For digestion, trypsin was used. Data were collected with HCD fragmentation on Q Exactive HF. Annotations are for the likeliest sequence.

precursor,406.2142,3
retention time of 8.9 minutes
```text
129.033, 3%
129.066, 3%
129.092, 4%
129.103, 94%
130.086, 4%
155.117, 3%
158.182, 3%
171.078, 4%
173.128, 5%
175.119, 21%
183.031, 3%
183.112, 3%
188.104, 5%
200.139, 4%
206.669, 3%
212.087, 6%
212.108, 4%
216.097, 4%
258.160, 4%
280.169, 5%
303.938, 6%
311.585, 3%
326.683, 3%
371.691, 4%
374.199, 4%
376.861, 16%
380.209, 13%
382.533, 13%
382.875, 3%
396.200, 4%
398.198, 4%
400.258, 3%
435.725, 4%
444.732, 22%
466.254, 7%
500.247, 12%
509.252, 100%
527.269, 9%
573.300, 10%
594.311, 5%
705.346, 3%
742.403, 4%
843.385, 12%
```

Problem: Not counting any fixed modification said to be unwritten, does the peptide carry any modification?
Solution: None.

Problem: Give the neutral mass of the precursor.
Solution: Evaluating 3 × (m/z − 1.00728) gives 1215.621 Da.

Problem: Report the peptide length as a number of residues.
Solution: Length: 10 residues.

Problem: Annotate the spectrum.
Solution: 175.119 y1+ | 183.112 b2-NH3+ | 200.139 b2+ | 280.169 y4++ | 371.691 y6-NH3++ | 380.209 y6++ | 382.533 y9+++ | 435.725 y7-H2O++ | 444.732 y7++ | 500.247 y8-H2O++ | 509.252 y8++ | 573.300 y9++

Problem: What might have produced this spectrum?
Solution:
1. AKEEAERLDR [0.99]